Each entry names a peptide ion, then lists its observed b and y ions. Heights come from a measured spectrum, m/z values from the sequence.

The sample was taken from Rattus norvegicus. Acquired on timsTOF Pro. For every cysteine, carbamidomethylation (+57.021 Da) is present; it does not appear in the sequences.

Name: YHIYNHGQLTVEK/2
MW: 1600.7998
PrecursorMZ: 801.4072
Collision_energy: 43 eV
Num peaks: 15
301.130 100 b2
414.214 76 b3
476.271 51 y4
577.277 69 b4
589.356 62 y5
691.320 60 b5
774.436 54 y7
828.379 52 b6
1013.459 27 b8
1025.537 29 y9
1126.543 37 b9
1188.601 17 y10
1227.591 17 b10
1301.685 38 y11
1326.659 33 b11

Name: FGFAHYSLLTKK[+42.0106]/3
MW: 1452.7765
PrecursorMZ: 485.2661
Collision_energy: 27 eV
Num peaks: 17
317.218 46 y2
352.166 31 b3
418.266 23 y3
516.298 60 y8 2+
531.350 23 y4
551.816 34 y9 2+
560.262 25 b5
625.351 73 y10 2+
644.434 25 y5
653.861 100 y11 2+
723.325 19 b6
731.466 38 y6
810.357 22 b7
894.529 30 y7
923.441 4 b8
1031.588 7 y8
1102.625 7 y9

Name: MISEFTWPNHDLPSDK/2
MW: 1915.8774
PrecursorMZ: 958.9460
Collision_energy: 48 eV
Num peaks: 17
245.132 28 b2
262.140 40 y2
349.172 75 y3
446.225 100 y4
461.206 44 b4
559.309 52 y5
608.275 51 b5
674.336 18 y6
709.323 81 b6
811.394 31 y7
895.402 8 b7
925.437 61 y8
1022.490 57 y9
1208.569 25 y10
1309.617 19 y11
1456.686 36 y12
1471.667 49 b12

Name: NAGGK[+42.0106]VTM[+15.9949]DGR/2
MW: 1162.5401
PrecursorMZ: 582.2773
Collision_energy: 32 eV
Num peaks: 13
232.140 44 y2
243.109 31 b3
300.130 15 b4
347.167 24 y3
470.236 23 b5
494.203 27 y4
569.304 11 b6
595.250 78 y5
694.319 100 y6
864.424 31 y7
921.446 38 y8
978.467 73 y9
1049.504 3 y10

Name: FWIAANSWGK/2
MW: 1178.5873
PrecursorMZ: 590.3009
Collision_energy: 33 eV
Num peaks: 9
334.155 50 b2
447.239 33 b3
477.246 100 y4
591.289 64 y5
662.326 20 y6
703.356 80 b6
733.363 56 y7
846.447 73 y8
1032.526 36 y9

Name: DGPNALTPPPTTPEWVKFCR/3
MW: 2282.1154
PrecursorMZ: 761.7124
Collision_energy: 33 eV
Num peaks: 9
455.188 70 b5
568.273 85 b6
669.320 52 b7
759.382 92 y12 2+
807.909 100 y13 2+
858.432 53 y14 2+
895.461 54 y6
914.974 82 y15 2+
1259.627 29 b13

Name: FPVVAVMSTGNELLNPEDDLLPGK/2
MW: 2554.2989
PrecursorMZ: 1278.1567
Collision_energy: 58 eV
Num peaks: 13
245.128 63 b2
301.187 100 y3
344.197 62 b3
414.271 55 y4
527.355 61 y5
613.371 71 b6
744.411 66 b7
757.409 55 y7
831.443 26 b8
983.504 67 y9
1097.547 22 y10
1232.598 18 b12
1572.809 16 b15

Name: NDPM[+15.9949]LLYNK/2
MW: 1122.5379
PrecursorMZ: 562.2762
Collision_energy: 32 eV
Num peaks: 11
230.077 87 b2
261.156 82 y2
327.130 100 b3
424.219 65 y3
537.303 64 y4
587.249 63 b5
650.387 65 y5
797.423 67 y6
894.475 29 y7
977.440 13 b8
1009.502 52 y8

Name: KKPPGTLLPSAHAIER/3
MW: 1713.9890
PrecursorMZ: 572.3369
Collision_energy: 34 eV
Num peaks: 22
226.155 39 b4 2+
257.197 41 b2
417.246 27 y3
440.735 44 y8 2+
451.303 43 b4
488.283 36 y4
508.324 32 b5
604.343 26 y11 2+
609.372 25 b6
625.342 27 y5
632.854 49 y12 2+
681.380 27 y13 2+
696.379 32 y6
722.456 23 b7
729.907 92 y14 2+
783.411 48 y7
835.540 12 b8
880.464 100 y8
993.548 18 y9
1090.662 25 b11
1264.701 9 y12
1361.754 22 y13